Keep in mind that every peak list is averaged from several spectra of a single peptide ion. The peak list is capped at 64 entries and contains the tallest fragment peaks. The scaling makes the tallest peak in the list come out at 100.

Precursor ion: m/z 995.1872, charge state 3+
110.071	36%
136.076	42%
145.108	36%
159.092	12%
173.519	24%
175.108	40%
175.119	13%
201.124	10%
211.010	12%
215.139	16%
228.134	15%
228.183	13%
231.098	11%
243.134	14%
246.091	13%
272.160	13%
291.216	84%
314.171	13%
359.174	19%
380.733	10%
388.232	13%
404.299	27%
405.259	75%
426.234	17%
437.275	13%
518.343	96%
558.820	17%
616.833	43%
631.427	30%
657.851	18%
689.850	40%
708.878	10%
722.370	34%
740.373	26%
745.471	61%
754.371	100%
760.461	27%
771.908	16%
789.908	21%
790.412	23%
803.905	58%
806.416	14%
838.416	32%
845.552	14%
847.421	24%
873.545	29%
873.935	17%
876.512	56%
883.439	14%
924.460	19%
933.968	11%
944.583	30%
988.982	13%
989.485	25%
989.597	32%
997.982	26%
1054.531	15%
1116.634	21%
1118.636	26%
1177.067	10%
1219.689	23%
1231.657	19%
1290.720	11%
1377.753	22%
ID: [iTRAQ4plex]-RLFAQLAGDDM[Oxidation]EVSATELMNILNK[iTRAQ4plex]
Reliability: 0.99
Alternative assignments: none in contention
Molecular formula: C123[13C]6H215N33[15N]2O41S2 | Monoisotopic mass: 2982.5398 Da
Fragment annotation: 291.22 [y1]; 405.26 [y2]; 518.34 [y3]; 631.43 [y4]; 745.47 [y5]; 876.51 [y6]; 989.60 [y7]; 1118.64 [y8]; 1219.69 [y9]; 1290.72 [y10]; 1377.75 [y11]; 760.46 [b5]; 380.73 [b5 2+]; 873.55 [b6]; 437.28 [b6 2+]; 944.58 [b7]; 1116.63 [b9]; 558.82 [b9 2+]; 1231.66 [b10]; 689.85 [b11 2+]; 754.37 [b12 2+]; 803.91 [b13 2+]; 847.42 [b14 2+]; 997.98 [b17 2+]; 1054.53 [b18 2+]; 1177.07 [b20 2+]; 388.23 [y2-NH3]; 838.42 [b14-H2O 2+]; 873.94 [b15-H2O 2+]; 924.46 [b16-H2O 2+]; 988.98 [b17-H2O 2+]; 845.55 [a6]; 215.14 [EL-CO internal]; 228.13 [NI internal]; 231.10 [TE internal]; 243.13 [EL internal]; 246.09 [MN internal]; 359.17 [LMN internal]; 145.11 [whole tag]; 989.49 [b17-H2O 2+ M+1]

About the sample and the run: Sample origin: Plasmodium falciparum. MS2 fragmentation method: HCD.